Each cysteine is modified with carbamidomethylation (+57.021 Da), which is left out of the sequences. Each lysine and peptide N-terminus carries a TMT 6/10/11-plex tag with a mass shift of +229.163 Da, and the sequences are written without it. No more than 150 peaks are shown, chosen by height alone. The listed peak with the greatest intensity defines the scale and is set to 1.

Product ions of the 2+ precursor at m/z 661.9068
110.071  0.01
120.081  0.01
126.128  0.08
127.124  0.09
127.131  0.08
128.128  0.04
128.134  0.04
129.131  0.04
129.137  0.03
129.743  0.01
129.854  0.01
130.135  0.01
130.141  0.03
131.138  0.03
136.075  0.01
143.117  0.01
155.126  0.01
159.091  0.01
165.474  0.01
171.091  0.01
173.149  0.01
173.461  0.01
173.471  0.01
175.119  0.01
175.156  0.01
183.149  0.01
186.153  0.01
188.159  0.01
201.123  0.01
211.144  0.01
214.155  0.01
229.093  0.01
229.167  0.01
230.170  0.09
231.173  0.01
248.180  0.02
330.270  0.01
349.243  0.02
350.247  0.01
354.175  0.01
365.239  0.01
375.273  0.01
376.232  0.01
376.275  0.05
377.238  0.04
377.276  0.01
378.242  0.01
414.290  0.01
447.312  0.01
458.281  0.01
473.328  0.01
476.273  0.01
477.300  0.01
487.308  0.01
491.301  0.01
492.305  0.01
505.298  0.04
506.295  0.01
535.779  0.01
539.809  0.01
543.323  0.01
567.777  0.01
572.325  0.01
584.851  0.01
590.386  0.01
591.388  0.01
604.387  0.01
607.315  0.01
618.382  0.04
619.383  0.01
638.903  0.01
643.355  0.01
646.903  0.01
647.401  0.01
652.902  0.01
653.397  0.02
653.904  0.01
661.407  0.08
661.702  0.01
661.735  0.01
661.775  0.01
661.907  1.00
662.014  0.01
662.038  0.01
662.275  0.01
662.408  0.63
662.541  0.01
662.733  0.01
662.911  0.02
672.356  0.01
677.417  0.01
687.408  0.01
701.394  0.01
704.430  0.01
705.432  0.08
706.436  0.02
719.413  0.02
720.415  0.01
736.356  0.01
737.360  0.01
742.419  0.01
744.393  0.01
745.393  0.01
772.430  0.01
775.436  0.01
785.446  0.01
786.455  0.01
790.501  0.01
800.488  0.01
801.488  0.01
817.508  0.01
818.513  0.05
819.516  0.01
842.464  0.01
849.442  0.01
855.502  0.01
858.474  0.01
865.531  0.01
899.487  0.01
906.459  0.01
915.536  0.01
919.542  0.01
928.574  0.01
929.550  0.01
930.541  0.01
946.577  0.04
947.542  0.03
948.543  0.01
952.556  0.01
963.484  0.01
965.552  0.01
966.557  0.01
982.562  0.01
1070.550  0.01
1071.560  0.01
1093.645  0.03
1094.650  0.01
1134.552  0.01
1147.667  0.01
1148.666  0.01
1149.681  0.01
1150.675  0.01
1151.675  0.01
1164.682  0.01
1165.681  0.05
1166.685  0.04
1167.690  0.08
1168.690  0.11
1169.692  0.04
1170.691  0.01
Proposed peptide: FQISIEK
Posterior probability: 90%
Mods: only the fixed ones
Chemical formula: C56[13C]8H105N11[15N]2O16
Monoisotopic mass: 1321.8011 Da
Bond coverage: 4 of 6
Source protein: GTPase-activating protein for-like protein (CTHT_0033600, G0S5U0)
Location: 652-658
Taxon: Chaetomium thermophilum
Observed mass: 1321.799 Da
Residues whose order the peaks leave open: S4-E6
Labelled peaks:
120.081  imm. F
126.128  tag reporter
127.124  tag reporter
127.131  tag reporter
128.128  tag reporter
128.134  tag reporter
129.131  tag reporter
129.137  tag reporter
130.135  tag reporter
130.141  tag reporter
131.138  tag reporter
201.123  IS internal
230.170  tag ion
231.173  tag ion M+1
349.243  a1
350.247  a1 M+1
376.275  y1
377.238  b1
377.276  y1 M+1
378.242  b1 M+1
477.300  a2
487.308  y2-H2O
505.298  b2
590.386  a3
591.388  a3 M+1
618.382  b3
619.383  b3 M+1
652.902  precursor-H2O(2+)
653.397  precursor-NH3(2+)
653.904  precursor-NH3(2+) M+1
661.907  precursor(2+)
687.408  b4-H2O
705.432  y4
706.436  y4 M+1
800.488  b5-H2O
801.488  b5-H2O M+1
919.542  a6
928.574  y6-H2O
929.550  y6-NH3
946.577  y6
947.542  b6
948.543  b6 M+1

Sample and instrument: The sample comes from Thermochaetoides thermophila. The proteins had been digested by trypsin. Instrument: Q Exactive Plus (fragmentation by HCD).